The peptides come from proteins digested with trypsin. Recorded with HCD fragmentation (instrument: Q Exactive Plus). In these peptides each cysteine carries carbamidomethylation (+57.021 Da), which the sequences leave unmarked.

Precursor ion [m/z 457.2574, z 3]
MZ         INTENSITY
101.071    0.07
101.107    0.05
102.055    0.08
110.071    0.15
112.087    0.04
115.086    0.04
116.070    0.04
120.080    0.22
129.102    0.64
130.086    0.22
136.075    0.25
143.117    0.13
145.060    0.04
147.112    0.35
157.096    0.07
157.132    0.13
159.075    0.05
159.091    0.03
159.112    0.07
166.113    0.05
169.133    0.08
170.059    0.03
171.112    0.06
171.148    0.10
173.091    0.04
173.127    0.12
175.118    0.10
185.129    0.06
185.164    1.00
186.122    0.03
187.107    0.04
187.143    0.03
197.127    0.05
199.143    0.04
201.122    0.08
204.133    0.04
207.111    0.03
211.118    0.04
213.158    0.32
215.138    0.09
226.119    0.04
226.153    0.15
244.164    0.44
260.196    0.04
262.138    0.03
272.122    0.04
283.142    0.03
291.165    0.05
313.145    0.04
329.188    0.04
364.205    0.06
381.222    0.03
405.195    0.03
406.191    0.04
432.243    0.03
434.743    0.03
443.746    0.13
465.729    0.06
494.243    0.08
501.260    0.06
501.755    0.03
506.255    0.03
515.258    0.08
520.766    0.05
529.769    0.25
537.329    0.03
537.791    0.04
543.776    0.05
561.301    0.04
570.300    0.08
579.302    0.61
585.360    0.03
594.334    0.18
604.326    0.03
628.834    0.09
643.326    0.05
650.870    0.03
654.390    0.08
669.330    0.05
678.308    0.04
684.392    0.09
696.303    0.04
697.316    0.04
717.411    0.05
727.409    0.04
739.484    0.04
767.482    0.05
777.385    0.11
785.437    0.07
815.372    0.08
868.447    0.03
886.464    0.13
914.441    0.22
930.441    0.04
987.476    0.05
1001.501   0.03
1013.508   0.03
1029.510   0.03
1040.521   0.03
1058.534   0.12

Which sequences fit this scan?
LVVGDTTFRHPK
Match probability: 0.99

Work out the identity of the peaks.
Imm-K 101.107, Imm-H 110.071, Imm-R-17 112.087, Imm-F 120.080, y1-18 129.102, y1-17 130.086, y1 147.112, VG internal 157.096, VV-28 internal 171.148, a2 185.164, VV internal 199.143, b2 213.158, y2-18 226.153, y2 244.164, VGD internal 272.122, y3 381.222, y7-18(2+) 434.743, y7(2+) 443.746, y8(2+) 501.260, y9-18(2+) 520.766, y9(2+) 529.769, y4 537.329, y10-18(2+) 570.300, y10(2+) 579.302, y11(2+) 628.834, y5 684.392, y6 785.437, y8 1001.501, y9-18 1040.521, y9 1058.534

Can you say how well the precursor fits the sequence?
Computed m/z 457.2577, giving -0.7 ppm error.

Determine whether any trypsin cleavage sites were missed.
Total missed: 1 (after R9).